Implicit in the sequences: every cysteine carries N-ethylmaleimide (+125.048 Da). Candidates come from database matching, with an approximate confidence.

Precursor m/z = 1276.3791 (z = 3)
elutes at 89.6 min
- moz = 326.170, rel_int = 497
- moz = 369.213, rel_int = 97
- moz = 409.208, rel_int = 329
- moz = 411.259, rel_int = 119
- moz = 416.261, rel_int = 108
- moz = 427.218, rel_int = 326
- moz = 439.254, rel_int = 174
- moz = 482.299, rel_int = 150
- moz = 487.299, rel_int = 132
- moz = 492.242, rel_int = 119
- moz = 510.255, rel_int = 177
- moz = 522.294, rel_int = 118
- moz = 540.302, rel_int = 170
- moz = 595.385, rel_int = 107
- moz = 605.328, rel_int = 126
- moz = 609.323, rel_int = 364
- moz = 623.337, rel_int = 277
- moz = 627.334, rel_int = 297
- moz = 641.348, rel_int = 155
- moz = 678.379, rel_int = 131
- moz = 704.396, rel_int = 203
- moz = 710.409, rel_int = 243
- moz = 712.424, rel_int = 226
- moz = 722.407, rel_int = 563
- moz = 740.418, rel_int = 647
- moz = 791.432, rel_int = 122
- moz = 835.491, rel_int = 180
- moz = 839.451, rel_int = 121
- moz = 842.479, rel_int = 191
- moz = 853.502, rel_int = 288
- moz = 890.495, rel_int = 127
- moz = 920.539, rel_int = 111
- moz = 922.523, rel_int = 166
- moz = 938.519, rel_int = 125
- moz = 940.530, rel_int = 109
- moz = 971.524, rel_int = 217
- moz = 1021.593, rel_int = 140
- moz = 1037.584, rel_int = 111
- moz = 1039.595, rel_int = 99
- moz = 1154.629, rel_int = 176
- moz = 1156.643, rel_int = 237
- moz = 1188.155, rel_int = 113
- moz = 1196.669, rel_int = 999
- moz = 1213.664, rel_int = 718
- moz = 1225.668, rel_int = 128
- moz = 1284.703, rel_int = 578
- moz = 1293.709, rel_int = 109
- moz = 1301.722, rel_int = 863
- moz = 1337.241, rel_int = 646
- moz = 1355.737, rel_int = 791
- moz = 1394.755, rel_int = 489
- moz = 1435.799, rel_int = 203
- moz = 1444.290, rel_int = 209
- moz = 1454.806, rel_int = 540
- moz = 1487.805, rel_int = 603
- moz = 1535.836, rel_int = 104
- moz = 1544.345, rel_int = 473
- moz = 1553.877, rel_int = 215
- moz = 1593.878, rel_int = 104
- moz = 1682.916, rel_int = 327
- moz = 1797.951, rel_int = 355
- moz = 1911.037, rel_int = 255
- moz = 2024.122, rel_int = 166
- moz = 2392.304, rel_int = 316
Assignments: y3 = 416.261; y4 = 487.299; y7 = 842.479; y8 = 971.524; y10 = 1156.643; y11 = 1213.664; y12 = 1284.703; y13 = 1355.737; y13^2 = 678.379; y14 = 1454.806; y15 = 1553.877; y16 = 1682.916; y17 = 1797.951; y18 = 1911.037; y19 = 2024.122; y23 = 2392.304; y23^2 = 1196.669; y25^2 = 1301.722; y26^2 = 1337.241; y27^2 = 1394.755; y28^2 = 1444.290; y29^2 = 1487.805; y30^2 = 1544.345; y31^2 = 1593.878; b3 = 326.170; b4 = 439.254; b5 = 540.302; b6 = 641.348; b7 = 740.418; b8 = 853.502; b9 = 940.530; b10 = 1039.595; b11 = 1154.629; b12 = 1225.668; b14 = 1435.799; y23-NH3^2 = 1188.155; b5-H2O = 522.294; b6-H2O = 623.337; b7-H2O = 722.407; b8-H2O = 835.491; b9-H2O = 922.523; b10-H2O = 1021.593; a4 = 411.259; a7 = 712.424; internal LPGT = 369.213; internal PDLT = 427.218; internal PGTLL = 482.299; internal PDLTTV = 627.334
Leading candidate: LPDLTTVISVDAPLPGTLLLDEVVAAGGKEQNLAQLR
Conf.: 99%
Modifications: none; Chemical formula: C170H288N44O55; Calculated monoisotopic mass: 3826.1092 Da; Share of listed intensity explained: 85%; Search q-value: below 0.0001; Protein's organism: Rattus norvegicus; Residues whose order the peaks leave open: L1-D3, P13-L14, P15-L18, G28-K29, Q31-L33, Q35-R37

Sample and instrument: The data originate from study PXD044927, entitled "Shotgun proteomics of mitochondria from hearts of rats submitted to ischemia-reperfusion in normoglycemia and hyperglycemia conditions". The sample was sourced from Rattus norvegicus. Conditions of this sample: material: cardiac mitochondria; treatment: ex vivo ischemia-reperfusion; medium: hyperglycemic Krebs-Henseleit buffer. The proteins underwent trypsin digestion. Acquisition was done on Q Exactive HF.